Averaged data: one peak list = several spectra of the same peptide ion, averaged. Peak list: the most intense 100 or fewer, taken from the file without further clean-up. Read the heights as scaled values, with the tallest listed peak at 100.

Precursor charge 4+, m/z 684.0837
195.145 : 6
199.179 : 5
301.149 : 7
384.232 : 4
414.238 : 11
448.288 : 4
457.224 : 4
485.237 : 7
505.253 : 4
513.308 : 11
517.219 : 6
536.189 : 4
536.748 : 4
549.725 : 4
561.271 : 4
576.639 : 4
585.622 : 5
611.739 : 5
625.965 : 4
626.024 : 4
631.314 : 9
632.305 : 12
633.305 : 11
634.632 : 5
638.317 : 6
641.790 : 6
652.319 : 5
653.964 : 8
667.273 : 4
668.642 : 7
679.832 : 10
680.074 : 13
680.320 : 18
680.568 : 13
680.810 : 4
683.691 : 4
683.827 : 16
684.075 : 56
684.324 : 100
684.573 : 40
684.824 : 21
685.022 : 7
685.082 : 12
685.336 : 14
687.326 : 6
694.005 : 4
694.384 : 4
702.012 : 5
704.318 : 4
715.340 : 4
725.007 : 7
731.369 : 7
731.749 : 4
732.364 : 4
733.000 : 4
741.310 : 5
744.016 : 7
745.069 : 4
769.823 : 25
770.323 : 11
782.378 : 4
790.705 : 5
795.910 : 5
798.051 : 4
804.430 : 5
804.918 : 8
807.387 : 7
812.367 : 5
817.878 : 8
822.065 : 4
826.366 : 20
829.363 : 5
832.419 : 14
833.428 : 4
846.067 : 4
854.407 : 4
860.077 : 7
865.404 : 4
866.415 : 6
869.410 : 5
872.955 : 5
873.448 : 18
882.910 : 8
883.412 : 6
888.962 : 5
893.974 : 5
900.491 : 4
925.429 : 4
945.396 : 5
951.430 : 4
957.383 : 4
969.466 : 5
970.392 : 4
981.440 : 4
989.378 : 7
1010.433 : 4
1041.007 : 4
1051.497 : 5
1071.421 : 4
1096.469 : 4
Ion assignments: 301.149: y3-NH3, 485.237: y9(2+), 561.271: y5, 611.739: b11-H2O(2+), 632.305: y6, 634.632: b17(3+), 679.832: p-NH3(4+), 680.074: p-NH3(4+) 13C, 680.320: p-NH3(4+) 13C2, 680.568: p-NH3(4+) 13C3, 684.075: p(4+), 684.324: p(4+) 13C, 684.573: p(4+) 13C2, 684.824: p(4+) 13C3, 694.005: y19(3+), 725.007: b20(3+), 731.369: y7, 732.364: y7 13C, 741.310: b13(2+), 744.016: b21(3+), 769.823: b14(2+), 770.323: b14(2+) 13C, 795.910: y15-NH3(2+), 804.430: y15(2+), 826.366: b15(2+), 832.419: y8, 833.428: y8 13C, 872.955: y16(2+), 882.910: b16(2+), 883.412: b16(2+) 13C, 951.430: b17(2+), 969.466: y9, 989.378: b9, 1051.497: b19(2+)
Leading candidate: HDSTNVGDYHNLQGILHTVAGWNGK
Match probability: 99%
Not ruled out: none close
PTMs: none
Calculated monoisotopic mass: 2732.3055 Da
Matched intensity: 55%
Backbone bonds with an ion: 12 of 24
Residues the ladder does not order: H1-V6, G7-Y9, N11-Q13, W22-K25

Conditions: The sample was prepared from Zea mays. Dissociation method: CID.